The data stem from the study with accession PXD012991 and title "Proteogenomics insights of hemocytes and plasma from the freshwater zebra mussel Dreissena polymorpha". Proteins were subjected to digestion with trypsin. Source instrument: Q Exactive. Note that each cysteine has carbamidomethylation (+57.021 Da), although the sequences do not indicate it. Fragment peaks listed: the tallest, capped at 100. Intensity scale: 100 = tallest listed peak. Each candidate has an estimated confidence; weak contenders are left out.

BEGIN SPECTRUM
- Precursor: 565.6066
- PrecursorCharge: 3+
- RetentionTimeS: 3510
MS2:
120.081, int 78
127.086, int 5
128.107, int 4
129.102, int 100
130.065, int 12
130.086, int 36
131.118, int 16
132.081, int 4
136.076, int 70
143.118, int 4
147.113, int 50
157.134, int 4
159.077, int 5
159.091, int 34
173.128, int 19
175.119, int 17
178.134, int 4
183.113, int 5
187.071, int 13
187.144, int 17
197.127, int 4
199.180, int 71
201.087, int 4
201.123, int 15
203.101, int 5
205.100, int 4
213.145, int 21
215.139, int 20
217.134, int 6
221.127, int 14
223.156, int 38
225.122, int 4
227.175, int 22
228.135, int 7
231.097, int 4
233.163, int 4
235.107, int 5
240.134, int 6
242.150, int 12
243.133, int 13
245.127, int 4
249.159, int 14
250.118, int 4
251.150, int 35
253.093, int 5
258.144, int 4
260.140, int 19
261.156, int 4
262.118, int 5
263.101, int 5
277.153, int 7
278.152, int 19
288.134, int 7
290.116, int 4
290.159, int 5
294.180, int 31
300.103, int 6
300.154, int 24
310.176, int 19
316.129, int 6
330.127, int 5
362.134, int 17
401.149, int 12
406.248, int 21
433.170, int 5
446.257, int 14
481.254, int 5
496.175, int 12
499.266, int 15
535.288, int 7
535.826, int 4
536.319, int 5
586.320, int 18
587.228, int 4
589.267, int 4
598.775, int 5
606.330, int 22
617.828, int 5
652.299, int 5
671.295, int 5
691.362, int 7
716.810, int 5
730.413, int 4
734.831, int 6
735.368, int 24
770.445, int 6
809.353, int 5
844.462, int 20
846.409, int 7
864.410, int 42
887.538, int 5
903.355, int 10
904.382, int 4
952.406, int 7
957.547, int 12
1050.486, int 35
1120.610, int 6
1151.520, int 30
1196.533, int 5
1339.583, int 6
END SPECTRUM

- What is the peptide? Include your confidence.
  ILEGMTWEEAEKMK
Estimated confidence: 0.99

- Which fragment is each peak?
  129.102: y1-18
130.086: y1-17
147.113: y1
159.091: imm. W
199.180: a2
227.175: b2
260.140: y2-18
278.152: y2
290.116: internal-GMT
300.154: internal-LEG
330.127: internal-EEA
406.248: y3
535.288: y4
606.330: y5
734.831: y12^2
735.368: y6
846.409: y7-18
864.410: y7
1050.486: y8
1151.520: y9
1339.583: y11

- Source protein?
  Class II aldolase/adducin N-terminal domain-containing protein (DPMN_165753, A0A9D4ITJ5), residues 365 to 378.

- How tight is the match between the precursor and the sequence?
  The error is -4.5 ppm relative to the theoretical m/z of 565.6091.